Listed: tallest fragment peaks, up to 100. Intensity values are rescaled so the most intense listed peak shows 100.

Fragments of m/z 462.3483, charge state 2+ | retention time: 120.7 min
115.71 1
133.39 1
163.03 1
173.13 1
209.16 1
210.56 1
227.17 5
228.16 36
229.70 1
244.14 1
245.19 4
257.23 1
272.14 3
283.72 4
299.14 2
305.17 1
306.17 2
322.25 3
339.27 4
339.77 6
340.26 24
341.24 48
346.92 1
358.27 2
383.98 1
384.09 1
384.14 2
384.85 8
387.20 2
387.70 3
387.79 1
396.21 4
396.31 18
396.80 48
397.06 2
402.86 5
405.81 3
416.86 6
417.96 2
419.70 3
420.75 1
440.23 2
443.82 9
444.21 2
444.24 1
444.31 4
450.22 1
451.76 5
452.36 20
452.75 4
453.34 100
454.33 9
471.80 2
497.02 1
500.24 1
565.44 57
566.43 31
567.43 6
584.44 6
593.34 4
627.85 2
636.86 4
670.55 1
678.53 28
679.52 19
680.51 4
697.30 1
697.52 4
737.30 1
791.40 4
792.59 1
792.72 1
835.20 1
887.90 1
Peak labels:
  245.19 y2 +LL
  358.27 y3 +L
  584.44 y5 +LL
  697.52 y6 +L
  227.17 b2 +LL
  340.26 b3 +L
  453.34 b4 +L
  566.43 b5 +L
  679.52 b6 +L
  792.59 b7 +L
  209.16 b2-H2O
  322.25 b3-H2O
Possible peptides:
- LLLLLLLL - very low
- ILLLLLLL - very low
- ILILLLLL - very low
- LLILILLL - very low
Mass alone cannot separate the I and L versions.

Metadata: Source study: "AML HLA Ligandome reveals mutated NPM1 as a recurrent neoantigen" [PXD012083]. The sample comes from Homo sapiens. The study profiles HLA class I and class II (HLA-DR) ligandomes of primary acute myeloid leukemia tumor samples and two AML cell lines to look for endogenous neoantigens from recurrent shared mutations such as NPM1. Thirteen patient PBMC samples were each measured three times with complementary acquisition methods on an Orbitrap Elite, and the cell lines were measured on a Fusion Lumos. Recorded for this sample: material: peripheral blood mononuclear cells; clinical group: acute myeloid leukemia; extract: HLA-bound peptides (immunoprecipitation). Protease digestion: not performed. Fragmentation type: CID.